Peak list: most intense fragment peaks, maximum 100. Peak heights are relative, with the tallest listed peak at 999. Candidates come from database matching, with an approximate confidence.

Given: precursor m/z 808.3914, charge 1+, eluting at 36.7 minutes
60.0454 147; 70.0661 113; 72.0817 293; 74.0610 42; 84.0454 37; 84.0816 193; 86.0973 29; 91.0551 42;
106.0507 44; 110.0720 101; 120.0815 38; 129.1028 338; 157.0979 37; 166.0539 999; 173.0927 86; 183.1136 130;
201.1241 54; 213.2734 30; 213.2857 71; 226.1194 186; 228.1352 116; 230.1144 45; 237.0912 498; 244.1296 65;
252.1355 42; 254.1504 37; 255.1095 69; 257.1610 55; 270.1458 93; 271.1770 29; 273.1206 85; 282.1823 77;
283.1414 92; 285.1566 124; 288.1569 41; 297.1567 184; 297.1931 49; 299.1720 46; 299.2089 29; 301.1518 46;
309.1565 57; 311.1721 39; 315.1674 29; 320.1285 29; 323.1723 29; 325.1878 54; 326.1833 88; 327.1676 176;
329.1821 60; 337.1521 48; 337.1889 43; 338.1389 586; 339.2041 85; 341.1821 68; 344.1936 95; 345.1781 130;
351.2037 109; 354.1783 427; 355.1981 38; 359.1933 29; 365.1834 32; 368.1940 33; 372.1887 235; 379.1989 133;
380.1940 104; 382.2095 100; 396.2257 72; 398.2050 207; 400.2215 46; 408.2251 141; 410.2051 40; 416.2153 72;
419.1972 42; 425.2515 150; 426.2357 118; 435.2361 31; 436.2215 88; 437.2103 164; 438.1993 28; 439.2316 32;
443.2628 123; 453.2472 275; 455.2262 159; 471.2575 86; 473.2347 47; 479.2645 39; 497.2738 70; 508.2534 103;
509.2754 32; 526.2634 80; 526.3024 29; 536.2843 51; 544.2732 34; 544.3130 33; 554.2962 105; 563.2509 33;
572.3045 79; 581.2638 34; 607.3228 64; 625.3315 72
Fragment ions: 166.0539: y1 +M(ox), 237.0912: y2 +A, 338.1389: y3 +T, 437.2103: y4 +V, 581.2638: y6 +GS, 228.1352: b3 +GAV, 285.1566: b4 +G, 372.1887: b5 +S, 471.2575: b6 +V, 572.3045: b7 +T, 173.0927: y2-CH4SO, 320.1285: y3-H2O, 419.1972: y4-H2O, 563.2509: y6-H2O, 354.1783: b5-H2O, 453.2472: b6-H2O, 554.2962: b7-H2O, 625.3315: b8-H2O, 257.1610: a4, 344.1936: a5, 443.2628: a6, 544.3130: a7, 226.1194: internal-VGS-H2O, 244.1296: internal-VGS, 270.1458: internal-SVT-H2O, 288.1569: internal-SVT, 315.1674: internal-AVGS, 345.1781: internal-GSVT, 359.1933: internal-SVTA, 60.0454: immonium S, 72.0817: immonium V, 74.0610: immonium T
Top candidate: GAVGSVTAM(ox)
Estimated confidence: almost certain, 99%
Runners-up: none in contention
Modified residues: oxidation on M9; Molecular formula: C32H57N9O13S; Calculated mass: 807.3797 Da; Precursor mass error: +5.5 ppm; Explained intensity: 51%; Measured neutral mass: 807.384 Da; Order not shown by the fragments: G1-V3

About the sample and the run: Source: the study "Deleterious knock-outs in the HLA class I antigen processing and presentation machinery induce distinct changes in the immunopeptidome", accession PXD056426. Sample from Homo sapiens. The sample: strain: HAP1; material: cultured cells; extract: HLA class I immunopeptides (W6/32 immunoprecipitation). Which protease was used? None; the peptides were measured undigested. Instrument = Q Exactive HF; fragmentation = HCD.